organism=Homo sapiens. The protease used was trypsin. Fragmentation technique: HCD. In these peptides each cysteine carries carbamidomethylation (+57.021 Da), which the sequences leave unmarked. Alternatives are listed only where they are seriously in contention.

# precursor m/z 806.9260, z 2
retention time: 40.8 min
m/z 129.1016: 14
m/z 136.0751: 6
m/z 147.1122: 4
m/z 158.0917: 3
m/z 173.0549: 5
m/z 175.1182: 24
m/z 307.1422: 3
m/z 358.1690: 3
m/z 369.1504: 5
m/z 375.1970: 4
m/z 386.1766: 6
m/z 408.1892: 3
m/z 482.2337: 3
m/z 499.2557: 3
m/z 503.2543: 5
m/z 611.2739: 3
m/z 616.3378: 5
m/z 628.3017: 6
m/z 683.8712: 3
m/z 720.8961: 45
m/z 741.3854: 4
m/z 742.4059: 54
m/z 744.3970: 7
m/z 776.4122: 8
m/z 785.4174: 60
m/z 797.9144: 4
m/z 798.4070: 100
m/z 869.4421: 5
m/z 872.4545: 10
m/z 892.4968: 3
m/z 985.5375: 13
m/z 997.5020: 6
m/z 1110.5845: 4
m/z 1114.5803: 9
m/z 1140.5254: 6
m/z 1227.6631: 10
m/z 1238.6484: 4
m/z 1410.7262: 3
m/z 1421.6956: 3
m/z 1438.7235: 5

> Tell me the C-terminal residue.
Arginine, i.e. R.

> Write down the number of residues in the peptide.
A total of 13 residues.

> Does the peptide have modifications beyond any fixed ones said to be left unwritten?
Yes. The peptide carries the following: carbamylation on the N-terminus.

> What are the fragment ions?
175.1182 (y(1) +R), 375.1970 (y(3) +AE), 503.2543 (y(4) +Q), 616.3378 (y(5) +L), 744.3970 (y(6) +Q), 872.4545 (y(7) +Q), 985.5375 (y(8) +L), 1114.5803 (y(9) +E), 1227.6631 (y(10) +L), 720.8961 (y(12)^2+ +GR), 173.0549 (b(1) +(carb)-E), 386.1766 (b(3) +GR), 499.2557 (b(4) +L), 628.3017 (b(5) +E), 741.3854 (b(6) +L), 869.4421 (b(7) +Q), 997.5020 (b(8) +Q), 1110.5845 (b(9) +L), 1238.6484 (b(10) +Q), 1438.7235 (b(12) +AE), 158.0917 (y(1)-NH3), 358.1690 (y(3)-NH3), 683.8712 (y(11)-NH3^2+), 369.1504 (b(3)-NH3), 482.2337 (b(4)-NH3), 611.2739 (b(5)-NH3), 1421.6956 (b(12)-NH3), 1410.7262 (a(12)), 797.9144 (precursor-H2O^2+), 798.4070 (precursor-NH3^2+)

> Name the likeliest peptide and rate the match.
(carb)-EGRLELQQLQAER 99%

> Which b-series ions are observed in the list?
b1, b3, b4, b5, b6, b7, b8, b9, b10 and b12.

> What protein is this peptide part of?
Nestin (NES, P48681), residues 220 to 232.